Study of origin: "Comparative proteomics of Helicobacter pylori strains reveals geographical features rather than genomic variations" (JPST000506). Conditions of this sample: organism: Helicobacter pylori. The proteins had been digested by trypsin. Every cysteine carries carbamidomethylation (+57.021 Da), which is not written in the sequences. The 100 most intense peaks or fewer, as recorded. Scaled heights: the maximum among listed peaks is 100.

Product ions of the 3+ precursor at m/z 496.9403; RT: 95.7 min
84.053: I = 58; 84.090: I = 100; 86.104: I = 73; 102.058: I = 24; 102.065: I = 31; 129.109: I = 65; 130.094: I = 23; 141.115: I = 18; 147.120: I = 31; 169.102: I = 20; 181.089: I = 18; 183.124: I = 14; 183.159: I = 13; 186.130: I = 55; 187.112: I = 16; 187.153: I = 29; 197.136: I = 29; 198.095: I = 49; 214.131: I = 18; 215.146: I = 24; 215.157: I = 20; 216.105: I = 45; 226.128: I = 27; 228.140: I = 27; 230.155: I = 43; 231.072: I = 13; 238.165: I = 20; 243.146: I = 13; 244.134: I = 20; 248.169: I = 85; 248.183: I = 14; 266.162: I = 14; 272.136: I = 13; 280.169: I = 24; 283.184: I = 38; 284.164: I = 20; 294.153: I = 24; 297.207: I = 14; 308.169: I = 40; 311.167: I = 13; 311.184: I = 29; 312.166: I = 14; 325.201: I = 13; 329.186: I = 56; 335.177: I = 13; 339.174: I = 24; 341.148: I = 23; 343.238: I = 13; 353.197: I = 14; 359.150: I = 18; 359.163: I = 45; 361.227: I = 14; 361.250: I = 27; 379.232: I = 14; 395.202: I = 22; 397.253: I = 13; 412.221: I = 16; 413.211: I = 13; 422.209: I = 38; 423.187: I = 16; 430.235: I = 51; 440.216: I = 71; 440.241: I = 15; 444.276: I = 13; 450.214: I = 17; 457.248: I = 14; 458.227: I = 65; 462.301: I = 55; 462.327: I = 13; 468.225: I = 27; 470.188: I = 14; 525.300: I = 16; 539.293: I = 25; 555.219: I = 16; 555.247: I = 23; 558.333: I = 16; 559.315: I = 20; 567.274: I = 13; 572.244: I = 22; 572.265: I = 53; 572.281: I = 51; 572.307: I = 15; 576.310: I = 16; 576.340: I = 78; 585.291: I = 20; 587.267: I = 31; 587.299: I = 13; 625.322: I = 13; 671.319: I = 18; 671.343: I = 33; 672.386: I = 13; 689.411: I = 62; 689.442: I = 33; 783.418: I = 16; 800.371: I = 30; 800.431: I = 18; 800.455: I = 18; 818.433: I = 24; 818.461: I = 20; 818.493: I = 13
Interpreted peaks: 361.250: y3, 462.301: y4, 576.340: y5, 689.411: y6, 818.461: y7, 457.248: b4, 572.265: b5, 671.343: b6, 800.371: b7, 230.155: y2-H2O, 343.238: y3-H2O, 444.276: y4-H2O, 558.333: y5-H2O, 559.315: y5-NH3, 672.386: y6-NH3, 800.455: y7-H2O, 440.216: b4-NH3, 555.247: b5-NH3, 329.186: internal-LNT, 430.235: internal-NTLT, 458.227: internal-VKDD
First choice: NVKDDVELNTLTK, very strong, 99%
Monoisotopic mass: 1487.7831 Da
Matched intensity: 28%
Order taken from the database: N1-D4, L11-K13